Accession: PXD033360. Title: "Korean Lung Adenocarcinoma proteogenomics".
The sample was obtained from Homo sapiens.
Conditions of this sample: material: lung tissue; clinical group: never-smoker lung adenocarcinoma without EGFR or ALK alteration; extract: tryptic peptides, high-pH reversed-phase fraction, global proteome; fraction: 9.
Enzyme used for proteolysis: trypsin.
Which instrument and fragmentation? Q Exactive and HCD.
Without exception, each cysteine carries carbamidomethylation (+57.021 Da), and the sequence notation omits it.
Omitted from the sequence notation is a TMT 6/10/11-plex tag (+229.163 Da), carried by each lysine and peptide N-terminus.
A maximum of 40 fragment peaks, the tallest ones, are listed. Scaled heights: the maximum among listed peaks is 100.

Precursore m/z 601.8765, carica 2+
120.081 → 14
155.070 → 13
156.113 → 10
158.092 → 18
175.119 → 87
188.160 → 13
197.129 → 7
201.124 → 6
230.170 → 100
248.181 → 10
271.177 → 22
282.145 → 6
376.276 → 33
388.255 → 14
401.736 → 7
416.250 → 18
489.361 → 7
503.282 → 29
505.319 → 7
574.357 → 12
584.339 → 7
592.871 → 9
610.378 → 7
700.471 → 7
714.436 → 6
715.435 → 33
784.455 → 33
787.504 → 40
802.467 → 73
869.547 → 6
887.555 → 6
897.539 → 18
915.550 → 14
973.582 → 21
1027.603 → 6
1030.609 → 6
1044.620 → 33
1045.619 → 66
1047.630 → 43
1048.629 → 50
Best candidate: WSVISLLR
Estimated confidence: very strong
Modifications: only the fixed ones; Calculated mass: 1201.7386 Da; Precursor error: -0.1 ppm; Intensity explained: 60%; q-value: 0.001; Order taken from the database: V3-I4
Peak identities:
y(1)-17 158.092
y(1) 175.119
internal IS 201.124
cleaved tag 230.170
y(2)-17 271.177
a(1) 388.255
b(1) 416.250
b(2) 503.282
a(3) 574.357
b(3)-18 584.339
precursor-18^2 592.871
y(6) 700.471
b(4) 715.435
b(5)-18 784.455
y(7) 787.504
b(5) 802.467
a(6) 887.555
b(6)-18 897.539
b(6) 915.550